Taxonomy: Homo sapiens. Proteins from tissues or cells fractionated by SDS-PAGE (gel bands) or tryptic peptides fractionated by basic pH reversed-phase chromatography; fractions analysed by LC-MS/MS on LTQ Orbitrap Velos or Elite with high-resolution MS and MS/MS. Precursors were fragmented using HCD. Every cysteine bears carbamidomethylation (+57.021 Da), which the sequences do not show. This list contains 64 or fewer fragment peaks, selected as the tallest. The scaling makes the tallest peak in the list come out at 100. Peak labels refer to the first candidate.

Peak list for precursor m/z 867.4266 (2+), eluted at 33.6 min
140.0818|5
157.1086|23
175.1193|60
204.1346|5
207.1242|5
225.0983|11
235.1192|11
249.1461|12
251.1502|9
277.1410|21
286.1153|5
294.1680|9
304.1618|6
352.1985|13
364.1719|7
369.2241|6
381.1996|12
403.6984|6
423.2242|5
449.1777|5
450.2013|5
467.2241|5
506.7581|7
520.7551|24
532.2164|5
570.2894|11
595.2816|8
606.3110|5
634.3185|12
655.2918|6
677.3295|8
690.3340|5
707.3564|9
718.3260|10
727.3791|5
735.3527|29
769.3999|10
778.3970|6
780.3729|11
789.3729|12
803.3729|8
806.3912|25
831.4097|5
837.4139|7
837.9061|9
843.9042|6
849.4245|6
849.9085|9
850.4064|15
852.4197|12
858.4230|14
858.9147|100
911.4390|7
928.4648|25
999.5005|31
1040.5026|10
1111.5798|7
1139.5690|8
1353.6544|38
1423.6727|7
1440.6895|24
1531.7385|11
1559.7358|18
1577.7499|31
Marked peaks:
175.12 y1 +R
304.16 y2 +E
467.22 y3 +Y
595.28 y4 +Q
831.41 y6 +HV
928.46 y7 +P
999.50 y8 +A
1353.65 y11 +PQE
677.33 y11²⁺
1440.69 y12 +S
1577.75 y13 +H
789.37 y13²⁺
294.17 b2 +RH
381.20 b3 +S
606.31 b5 +PQ
735.35 b6 +E
806.39 b7 +A
403.70 b7²⁺
1040.50 b9 +PH
520.76 b9²⁺
1139.57 b10 +V
570.29 b10²⁺
634.32 b11²⁺ +Q
1559.74 b13 +YE
780.37 b13²⁺
157.11 y1-H2O
450.20 y3-NH3
911.44 y7-NH3
1423.67 y12-NH3
277.14 b2-NH3
364.17 b3-NH3
718.33 b6-NH3
707.36 a6
778.40 a7
1111.58 a10
1531.74 a13
858.42 p-H2O²⁺
858.91 p-NH3²⁺
207.12 int. PH-CO
225.10 int. HS
235.12 int. PH
Best hit: RHSPQEAPHVQYER (secure)
Mods: none
Formula: C74H112N26O23
Calculated mass: 1732.8394 Da
Mass error: -0.4 ppm
Share of listed intensity explained: 80%
Bond coverage: 12 of 13
Taxon: Homo sapiens
Order not shown by the fragments: P4-Q5